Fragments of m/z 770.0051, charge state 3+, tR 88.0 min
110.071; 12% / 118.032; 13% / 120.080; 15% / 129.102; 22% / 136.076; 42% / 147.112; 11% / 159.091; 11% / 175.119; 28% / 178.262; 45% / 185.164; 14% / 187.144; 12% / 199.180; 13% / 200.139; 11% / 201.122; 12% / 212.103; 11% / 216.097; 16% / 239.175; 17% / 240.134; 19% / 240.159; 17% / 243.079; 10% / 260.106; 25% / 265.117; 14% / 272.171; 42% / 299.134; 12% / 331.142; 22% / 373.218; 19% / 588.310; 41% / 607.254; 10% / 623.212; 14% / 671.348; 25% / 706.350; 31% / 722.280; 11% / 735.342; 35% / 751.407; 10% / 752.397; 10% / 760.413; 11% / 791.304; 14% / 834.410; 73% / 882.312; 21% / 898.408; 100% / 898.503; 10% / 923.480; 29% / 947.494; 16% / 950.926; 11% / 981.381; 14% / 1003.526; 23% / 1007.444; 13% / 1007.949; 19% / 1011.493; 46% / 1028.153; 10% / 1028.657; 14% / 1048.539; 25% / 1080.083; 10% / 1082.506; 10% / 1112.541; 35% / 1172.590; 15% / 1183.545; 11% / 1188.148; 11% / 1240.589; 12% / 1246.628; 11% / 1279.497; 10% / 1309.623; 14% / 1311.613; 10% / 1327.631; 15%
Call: VC(cam)AFEDC(cam)VSQTLYM(ox)SQTPR
Assignment confidence: 99%
Molecular formula: C96H150N26O34S3; Calculated mass: 2306.9970 Da; Precursor error: -1.5 ppm; Intensity explained: 55%; Bonds covered: 15 of 18; Taxon: Saccharomyces cerevisiae
Peak identities:
mz,ion
898.408,y_7
834.410,y_7-CH4SO
1011.493,y_8
136.076,imm. Y
272.171,y_2
588.310,y_5
1112.541,y_9
735.342,y_6
175.119,y_1
1048.539,y_9-CH4SO
671.348,y_6-CH4SO
260.106,b_2
331.142,b_3
882.312,b_7
373.218,y_3
947.494,y_8-CH4SO
216.097,int. SQ
1327.631,y_11
120.080,imm. F
981.381,b_8
1309.623,y_11-H2O
1240.589,y_10
722.280,b_6
607.254,b_5
1279.497,b_11-H2O

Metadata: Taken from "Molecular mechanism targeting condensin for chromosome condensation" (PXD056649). Origin (species): Saccharomyces cerevisiae. Sample conditions: material: recombinant full-length Sgo1 with condensin holo-complex; treatment: BS3 crosslinking; extract: gel band, GluC then trypsin digest. Proteins were digested with trypsin. Instrument: Orbitrap Fusion Lumos.